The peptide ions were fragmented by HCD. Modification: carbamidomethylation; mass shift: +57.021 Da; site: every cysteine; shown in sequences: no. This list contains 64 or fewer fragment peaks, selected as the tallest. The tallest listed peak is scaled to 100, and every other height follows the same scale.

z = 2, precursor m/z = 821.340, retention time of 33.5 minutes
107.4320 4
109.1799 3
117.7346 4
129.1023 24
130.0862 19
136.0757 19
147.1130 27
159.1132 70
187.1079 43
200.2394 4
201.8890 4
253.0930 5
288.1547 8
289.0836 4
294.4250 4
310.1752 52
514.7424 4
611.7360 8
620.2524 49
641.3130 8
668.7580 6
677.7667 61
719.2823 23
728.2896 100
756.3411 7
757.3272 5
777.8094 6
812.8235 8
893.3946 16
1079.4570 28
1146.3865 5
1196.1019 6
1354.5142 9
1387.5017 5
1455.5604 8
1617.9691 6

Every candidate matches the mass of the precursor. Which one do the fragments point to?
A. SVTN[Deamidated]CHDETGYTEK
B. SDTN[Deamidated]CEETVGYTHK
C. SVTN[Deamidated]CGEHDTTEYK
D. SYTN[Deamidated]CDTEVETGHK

(C)

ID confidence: secure, 99%
Fragment assignments: y1 = 147.11, y2 = 310.18, y5 = 641.31, y6 = 756.34, y7 = 893.39, y9 = 1079.46, y10^2 = 620.25, y11 = 1354.51, y11^2 = 677.77, y12 = 1455.56, y12^2 = 728.29, y13^2 = 777.81, b2 = 187.11, b3 = 288.15, y1-H2O = 129.10, y1-NH3 = 130.09, y10-NH3^2 = 611.74, y11-H2O^2 = 668.76, y12-H2O^2 = 719.28, a2 = 159.11, p-NH3^2 = 812.82, internal HD = 253.09, immonium Y = 136.08